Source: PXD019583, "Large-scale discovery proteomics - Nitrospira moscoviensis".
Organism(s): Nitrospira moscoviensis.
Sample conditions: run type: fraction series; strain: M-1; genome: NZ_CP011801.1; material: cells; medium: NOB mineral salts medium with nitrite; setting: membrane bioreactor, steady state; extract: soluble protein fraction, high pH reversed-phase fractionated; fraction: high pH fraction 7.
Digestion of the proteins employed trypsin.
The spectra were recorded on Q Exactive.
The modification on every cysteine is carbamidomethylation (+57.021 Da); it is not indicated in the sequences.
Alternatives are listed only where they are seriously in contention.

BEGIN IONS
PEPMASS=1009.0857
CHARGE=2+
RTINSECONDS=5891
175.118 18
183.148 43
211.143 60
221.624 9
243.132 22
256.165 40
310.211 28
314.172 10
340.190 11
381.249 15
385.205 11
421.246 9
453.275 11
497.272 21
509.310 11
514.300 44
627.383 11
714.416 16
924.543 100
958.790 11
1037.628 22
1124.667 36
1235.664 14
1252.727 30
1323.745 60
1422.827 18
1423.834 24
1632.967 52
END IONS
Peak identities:
y1	175.118
y4	514.300
y5	627.383
y6	714.416
y8	924.543
y9	1037.628
y10	1124.667
y11	1252.727
y12	1323.745
y13	1422.827
y15	1632.967
b3	256.165
b4	385.205
y4-17	497.272
internal PI-28	183.148
internal PI	211.143
internal LE	243.132
internal PIV	310.211
internal ALE	314.172
internal PIVA	381.249
internal PIVAQ	509.310
y13 13C	1423.834
Suggested sequence: AALEPIVAQSLPISLPLER
Match probability: 0.99
Other contenders: nothing close
PTMs: none | Monoisotopic mass: 2016.1619 Da | Mass error: -2.5 ppm | Share of listed intensity explained: 92% | Bonds covered: 12 of 18 | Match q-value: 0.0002 | Source protein: RNA 2',3'-cyclic phosphodiesterase (NITMOv2_2524, A0A0K2GEC6) | Protein positions: 67-85 | Species: Nitrospira moscoviensis | Observed mass: 2016.157 Da | Order not fixed by the main ion series: A1-L3, P5-I6, P12-I13, P16-E18